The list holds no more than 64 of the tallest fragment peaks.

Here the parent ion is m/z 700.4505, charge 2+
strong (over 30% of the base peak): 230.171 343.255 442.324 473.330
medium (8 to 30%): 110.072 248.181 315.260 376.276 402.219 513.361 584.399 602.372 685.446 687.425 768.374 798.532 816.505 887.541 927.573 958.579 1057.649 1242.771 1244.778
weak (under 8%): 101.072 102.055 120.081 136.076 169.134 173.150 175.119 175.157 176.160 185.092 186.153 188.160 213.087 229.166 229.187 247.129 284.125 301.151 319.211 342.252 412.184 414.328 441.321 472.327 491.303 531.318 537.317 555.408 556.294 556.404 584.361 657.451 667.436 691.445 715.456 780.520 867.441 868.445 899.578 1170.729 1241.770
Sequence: [TMT6plex]-LVAATLEPK[TMT6plex]
Posterior probability: 0.99
Formula: C59[13C]8H116N12[15N]2O17 | Monoisotopic mass: 1398.8852 Da | Precursor error: +0.9 ppm | Backbone bonds with an ion: 8 of 8 | Protein: Transmembrane 9 superfamily member (tm9sf5, A0A669BKI8) | Taxon: Oreochromis niloticus | Measured neutral mass: 1398.886 Da
Annotated peaks:
ion	m/z
y1	376.276
y2	473.330
y3	602.372
y4	715.456
y5	816.505
y6	887.541
y7	958.579
y8	1057.649
b1	343.255
b2	442.324
b3	513.361
b4	584.399
b5	685.446
b6	798.532
b7	927.573
y3-H2O	584.361
b5-H2O	667.436
b6-H2O	780.520
a1	315.260
a2	414.328
a4	556.404
a5	657.451
a7	899.578
precursor-H2O^2	691.445
imm. E	102.055
tag ion	230.171

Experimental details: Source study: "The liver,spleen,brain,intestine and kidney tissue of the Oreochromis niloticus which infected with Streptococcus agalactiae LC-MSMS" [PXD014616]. The biological source of the sample is Oreochromis niloticus niloticus. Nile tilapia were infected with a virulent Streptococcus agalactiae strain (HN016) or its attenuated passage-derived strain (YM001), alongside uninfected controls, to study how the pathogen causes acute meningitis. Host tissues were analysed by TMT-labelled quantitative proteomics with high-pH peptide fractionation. Tissue lysis in urea/SDS, reduction, alkylation, trypsin digestion, TMT labelling, pooling, high-pH reversed-phase fractionation, then nanoLC C18 with Q Exactive MS/MS (m/z 350-1300). Recorded for this sample: fraction: 5. Digested with trypsin. How were the spectra acquired? On Q Exactive, using HCD.